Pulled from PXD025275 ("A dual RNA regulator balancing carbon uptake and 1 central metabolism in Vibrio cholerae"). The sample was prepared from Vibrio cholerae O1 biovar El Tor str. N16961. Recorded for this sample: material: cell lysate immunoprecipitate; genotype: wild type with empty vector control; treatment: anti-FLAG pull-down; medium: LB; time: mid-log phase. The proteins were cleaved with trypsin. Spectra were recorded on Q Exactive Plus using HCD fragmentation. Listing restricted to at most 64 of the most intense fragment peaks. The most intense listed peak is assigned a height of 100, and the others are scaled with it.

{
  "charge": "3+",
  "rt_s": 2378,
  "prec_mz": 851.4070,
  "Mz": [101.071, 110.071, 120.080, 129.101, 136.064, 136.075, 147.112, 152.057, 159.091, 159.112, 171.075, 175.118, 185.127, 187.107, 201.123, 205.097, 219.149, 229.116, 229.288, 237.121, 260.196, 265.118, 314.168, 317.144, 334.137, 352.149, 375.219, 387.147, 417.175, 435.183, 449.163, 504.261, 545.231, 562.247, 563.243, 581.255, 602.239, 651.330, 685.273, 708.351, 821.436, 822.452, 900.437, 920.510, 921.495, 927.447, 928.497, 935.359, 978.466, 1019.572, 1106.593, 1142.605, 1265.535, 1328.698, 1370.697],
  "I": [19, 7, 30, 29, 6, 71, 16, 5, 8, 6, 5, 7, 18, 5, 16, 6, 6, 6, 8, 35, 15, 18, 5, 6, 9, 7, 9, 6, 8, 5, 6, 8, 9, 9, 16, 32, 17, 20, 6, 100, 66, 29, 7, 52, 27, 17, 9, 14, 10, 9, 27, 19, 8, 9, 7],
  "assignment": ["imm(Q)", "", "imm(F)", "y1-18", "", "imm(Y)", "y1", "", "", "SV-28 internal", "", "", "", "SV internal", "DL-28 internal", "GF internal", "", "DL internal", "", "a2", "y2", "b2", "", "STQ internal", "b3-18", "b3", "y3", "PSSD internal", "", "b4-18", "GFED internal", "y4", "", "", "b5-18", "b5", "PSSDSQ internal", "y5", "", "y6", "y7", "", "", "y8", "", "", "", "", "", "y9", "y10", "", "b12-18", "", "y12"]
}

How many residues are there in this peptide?
It has 23 residues.

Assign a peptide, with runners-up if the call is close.
- TYSTQPSSDSQTYSVVLGFEDLK [99%]

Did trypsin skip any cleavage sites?
Missed sites: 0.

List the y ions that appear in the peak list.
y1, y2, y3, y4, y5, y6, y7, y8, y9, y10 and y12.

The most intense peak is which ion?
m/z 708.351 is identified as y6, representing the last 6 residues (GFEDLK), charge 1+.